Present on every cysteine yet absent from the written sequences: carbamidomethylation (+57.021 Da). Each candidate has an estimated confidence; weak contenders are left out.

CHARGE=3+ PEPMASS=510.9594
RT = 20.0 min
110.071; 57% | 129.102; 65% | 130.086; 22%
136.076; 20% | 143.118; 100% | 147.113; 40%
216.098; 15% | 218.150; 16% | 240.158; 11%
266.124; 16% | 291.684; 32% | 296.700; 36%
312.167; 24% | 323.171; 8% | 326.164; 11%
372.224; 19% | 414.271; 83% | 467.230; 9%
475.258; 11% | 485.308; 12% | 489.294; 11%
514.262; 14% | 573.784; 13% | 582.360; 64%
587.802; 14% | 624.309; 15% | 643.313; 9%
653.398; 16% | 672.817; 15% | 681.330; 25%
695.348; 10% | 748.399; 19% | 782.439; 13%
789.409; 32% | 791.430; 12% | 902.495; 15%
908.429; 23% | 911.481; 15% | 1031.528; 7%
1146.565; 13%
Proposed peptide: HQKIIEEAPAPGIK (prob. 0.99)
Modified residues: none | Theoretical neutral mass: 1529.8566 Da | Precursor error: -0.1 ppm | Explained intensity: 48% | Bonds covered: 8 of 13 | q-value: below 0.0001 | Protein match: Methylcrotonoyl-CoA carboxylase subunit alpha, mitochondrial (MCCC1, Q96RQ3) | Species: Homo sapiens | Residues the ladder does not order: H1-Q2, K3-I5, P11-I13
Matched peaks: y1 (147.11) | y4 (414.27) | y5 (485.31) | y6 (582.36) | y6^2+ (291.68) | y7 (653.40) | y8 (782.44) | y9 (911.48) | b2 (266.12) | b8^2+ (475.26) | y1-H2O (129.10) | y1-NH3 (130.09) | b4-H2O (489.29) | int PAPG (323.17) | H immonium (110.07)

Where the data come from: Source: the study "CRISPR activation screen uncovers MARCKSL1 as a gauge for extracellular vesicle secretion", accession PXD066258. The sample comes from Homo sapiens. TurboID streptavidin pull-down gel bands; reduction, alkylation, in-gel trypsin digestion. The digest was prepared with trypsin. Fragmentation method: HCD.